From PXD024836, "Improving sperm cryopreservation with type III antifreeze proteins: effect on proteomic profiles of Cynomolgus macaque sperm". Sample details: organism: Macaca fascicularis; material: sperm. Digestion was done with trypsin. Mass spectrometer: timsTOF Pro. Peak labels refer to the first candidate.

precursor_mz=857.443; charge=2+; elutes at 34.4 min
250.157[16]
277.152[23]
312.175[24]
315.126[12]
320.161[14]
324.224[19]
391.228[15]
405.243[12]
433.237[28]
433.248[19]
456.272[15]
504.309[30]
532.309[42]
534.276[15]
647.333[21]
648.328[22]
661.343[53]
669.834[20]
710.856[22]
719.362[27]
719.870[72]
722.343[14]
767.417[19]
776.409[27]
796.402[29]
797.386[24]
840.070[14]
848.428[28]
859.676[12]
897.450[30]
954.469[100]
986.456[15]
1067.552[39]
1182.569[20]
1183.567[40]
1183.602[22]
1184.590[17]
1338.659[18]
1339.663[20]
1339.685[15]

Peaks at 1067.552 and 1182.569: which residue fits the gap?
That is a gap of 115.017, so it matches aspartate (D) (residue mass 115.027).

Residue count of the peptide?
It contains 15 residues.

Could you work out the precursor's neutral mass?
1712.871 Da = 2 × (m/z − 1.00728).

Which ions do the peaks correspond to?
* 277.15 = b2
* 312.18 = y2
* 405.24 = a4
* 433.25 = b4
* 504.31 = a5
* 532.31 = b5
* 534.28 = y9^2+
* 647.33 = b6
* 669.83 = y12^2+
* 710.86 = y13-17^2+
* 719.36 = y13^2+
* 796.40 = y6
* 848.43 = prec-18^2+
* 897.45 = y7
* 954.47 = y8
* 1067.55 = y9
* 1182.57 = y10
* 1338.66 = y12
* 1339.66 = y12 isotope

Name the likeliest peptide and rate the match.
YLVGVDLGTQENIHR, probability 99%

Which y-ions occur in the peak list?
y2, y6, y7, y8, y9, y10, y12 and y13.